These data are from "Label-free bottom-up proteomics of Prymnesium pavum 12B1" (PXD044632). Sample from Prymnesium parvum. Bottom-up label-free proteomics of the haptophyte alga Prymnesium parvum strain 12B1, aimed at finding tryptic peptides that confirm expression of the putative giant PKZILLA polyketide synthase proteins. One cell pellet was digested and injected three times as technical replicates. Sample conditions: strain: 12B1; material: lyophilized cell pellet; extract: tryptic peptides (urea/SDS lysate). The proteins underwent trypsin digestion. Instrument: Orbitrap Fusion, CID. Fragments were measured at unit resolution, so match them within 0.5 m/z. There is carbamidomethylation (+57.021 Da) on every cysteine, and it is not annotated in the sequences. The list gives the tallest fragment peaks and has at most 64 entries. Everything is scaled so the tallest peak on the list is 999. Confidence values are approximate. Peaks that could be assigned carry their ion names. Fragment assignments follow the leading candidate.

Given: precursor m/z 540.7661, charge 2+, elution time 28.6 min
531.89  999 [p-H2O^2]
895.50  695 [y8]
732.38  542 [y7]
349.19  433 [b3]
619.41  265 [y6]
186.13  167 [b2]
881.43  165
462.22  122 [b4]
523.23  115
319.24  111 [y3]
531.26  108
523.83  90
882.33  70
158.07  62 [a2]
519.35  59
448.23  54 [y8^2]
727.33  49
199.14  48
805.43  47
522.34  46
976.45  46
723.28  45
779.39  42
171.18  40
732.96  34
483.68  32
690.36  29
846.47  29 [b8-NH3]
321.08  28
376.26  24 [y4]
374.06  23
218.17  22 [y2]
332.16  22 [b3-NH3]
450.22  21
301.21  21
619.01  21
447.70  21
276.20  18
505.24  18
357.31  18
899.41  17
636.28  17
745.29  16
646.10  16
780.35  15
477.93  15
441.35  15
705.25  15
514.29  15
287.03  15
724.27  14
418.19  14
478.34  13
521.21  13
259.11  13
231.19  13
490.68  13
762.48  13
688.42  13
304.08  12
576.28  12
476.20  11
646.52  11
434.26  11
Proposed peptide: NAYINEGTAK [0.99]
Formula: C46H73N13O17 | Monoisotopic mass: 1079.5247 Da | Source protein: Uncharacterized protein (AB1Y20_015623, A0AB34K125) | Neutral mass: 1079.518 Da | Order taken from the database: N1-A2, N5-E6, A9-K10